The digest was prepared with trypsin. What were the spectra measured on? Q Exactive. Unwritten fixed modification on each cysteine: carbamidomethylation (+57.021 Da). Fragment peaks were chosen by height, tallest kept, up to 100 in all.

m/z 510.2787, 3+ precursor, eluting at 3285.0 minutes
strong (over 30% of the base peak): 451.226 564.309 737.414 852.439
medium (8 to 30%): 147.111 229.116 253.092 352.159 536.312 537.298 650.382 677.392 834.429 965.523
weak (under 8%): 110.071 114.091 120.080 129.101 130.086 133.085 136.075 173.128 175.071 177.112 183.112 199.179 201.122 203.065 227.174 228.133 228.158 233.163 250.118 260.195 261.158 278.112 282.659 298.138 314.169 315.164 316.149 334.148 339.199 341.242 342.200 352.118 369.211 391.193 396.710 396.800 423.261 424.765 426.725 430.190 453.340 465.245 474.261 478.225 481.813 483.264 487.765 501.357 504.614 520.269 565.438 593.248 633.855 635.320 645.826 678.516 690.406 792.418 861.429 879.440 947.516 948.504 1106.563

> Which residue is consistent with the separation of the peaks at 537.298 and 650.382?
It works out to 113.084, which fits leucine or isoleucine (L/I) (residue mass 113.084).

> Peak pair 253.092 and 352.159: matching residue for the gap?
The spacing comes out at 99.067. That corresponds to valine (V), residue mass 99.068.

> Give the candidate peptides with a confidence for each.
HDVVILDSLNYIK
Assignment confidence: almost certain
Alternatives: nothing close

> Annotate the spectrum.
110.071 [imm. H]; 129.101 [y1-H2O]; 130.086 [y1-NH3]; 136.075 [imm. Y]; 147.111 [y1]; 173.128 [internal SL-CO]; 175.071 [internal DS-CO]; 183.112 [internal SL-H2O]; 199.179 [internal IL-CO]; 201.122 [internal SL]; 203.065 [internal DS]; 227.174 [internal IL]; 228.133 [internal LN]; 229.116 [internal LD]; 250.118 [internal NY-CO]; 253.092 [b2]; 260.195 [y2]; 278.112 [internal NY]; 282.659 [b5++]; 298.138 [internal LDS-H2O]; 314.169 [internal DVV]; 315.164 [internal SLN]; 316.149 [internal LDS]; 334.148 [b3-H2O]; 339.199 [b6++]; 342.200 [internal ILD]; 352.159 [b3]; 369.211 [y6++]; 391.193 [internal LNY]; 396.710 [b7++]; 423.261 [y3]; 426.725 [y7++]; 430.190 [internal DSLN]; 451.226 [b4]; 474.261 [y8-H2O++]; 478.225 [internal SLNY]; 483.264 [y8++]; 487.765 [b9-H2O++]; 520.269 [y4-NH3]; 536.312 [a5]; 537.298 [y4]; 564.309 [b5]; 635.320 [b11++]; 650.382 [y5]; 677.392 [b6]; 737.414 [y6]; 792.418 [b7]; 834.429 [y7-H2O]; 852.439 [y7]; 879.440 [b8]; 947.516 [y8-H2O]; 948.504 [y8-NH3]; 965.523 [y8]; 1106.563 [b10]

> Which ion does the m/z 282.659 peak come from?
The m/z 282.659 peak is b5++, meaning the first 5 residues (HDVVI), charge 2+.

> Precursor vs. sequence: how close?
Theoretical m/z 510.2838; mass error -10.1 ppm.

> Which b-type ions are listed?
b2, b3, b4, b5, b6, b7, b8, b10 and b11.

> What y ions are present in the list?
y1, y2, y3, y4, y5, y6, y7 and y8.